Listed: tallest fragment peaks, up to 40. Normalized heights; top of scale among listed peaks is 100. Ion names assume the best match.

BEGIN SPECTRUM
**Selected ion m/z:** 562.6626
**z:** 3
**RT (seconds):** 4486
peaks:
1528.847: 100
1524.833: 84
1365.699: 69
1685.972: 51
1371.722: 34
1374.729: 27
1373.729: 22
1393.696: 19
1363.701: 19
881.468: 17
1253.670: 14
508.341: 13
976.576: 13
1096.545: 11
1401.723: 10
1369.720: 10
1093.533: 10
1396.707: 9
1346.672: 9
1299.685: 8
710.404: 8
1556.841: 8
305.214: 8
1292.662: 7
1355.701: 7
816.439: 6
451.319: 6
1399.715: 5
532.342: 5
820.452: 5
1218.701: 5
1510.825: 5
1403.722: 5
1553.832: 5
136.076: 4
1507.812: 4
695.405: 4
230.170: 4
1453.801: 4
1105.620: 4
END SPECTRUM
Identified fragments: -
Call: no peptide assigned
Neutral mass: 1684.966 Da

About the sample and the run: Species: Rattus norvegicus. Experimental condition: material: hippocampus; time: aged (70 weeks old at start); tmt mix: ethanol gavage and water gavage rats; fraction: 11. The proteins had been digested by trypsin. Instrument of acquisition: Q Exactive HF.